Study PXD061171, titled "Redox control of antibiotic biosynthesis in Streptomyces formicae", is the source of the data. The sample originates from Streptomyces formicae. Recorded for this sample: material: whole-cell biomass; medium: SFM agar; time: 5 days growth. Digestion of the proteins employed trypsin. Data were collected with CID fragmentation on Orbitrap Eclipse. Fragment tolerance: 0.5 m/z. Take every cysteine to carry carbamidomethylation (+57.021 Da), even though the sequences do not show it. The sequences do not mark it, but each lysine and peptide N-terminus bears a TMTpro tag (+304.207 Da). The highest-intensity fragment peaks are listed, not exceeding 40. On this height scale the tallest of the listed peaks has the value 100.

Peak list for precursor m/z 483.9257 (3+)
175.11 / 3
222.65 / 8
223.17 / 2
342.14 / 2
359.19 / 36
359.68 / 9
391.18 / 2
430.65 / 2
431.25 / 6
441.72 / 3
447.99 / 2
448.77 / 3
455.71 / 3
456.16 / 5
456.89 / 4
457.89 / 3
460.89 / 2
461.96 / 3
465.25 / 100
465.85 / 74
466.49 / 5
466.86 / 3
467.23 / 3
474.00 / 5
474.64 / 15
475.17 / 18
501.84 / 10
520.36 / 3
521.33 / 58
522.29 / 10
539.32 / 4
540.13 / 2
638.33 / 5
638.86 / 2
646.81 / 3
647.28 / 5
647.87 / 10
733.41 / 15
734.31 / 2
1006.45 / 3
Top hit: TDPDASDIRR (99%)
Mods: only the fixed ones | Precursor mass error: +0.6 ppm | Organism: Streptomyces formicae | Measured neutral mass: 1448.755 Da
Peaks accounted for: 465.25 y8^2; 521.33 b2; 359.19 y6^2; 733.41 b4; 522.29 b2 isotope; 222.65 y3^2; 638.33 b9^2; 1006.45 b7; 175.11 y1; 734.31 b4 isotope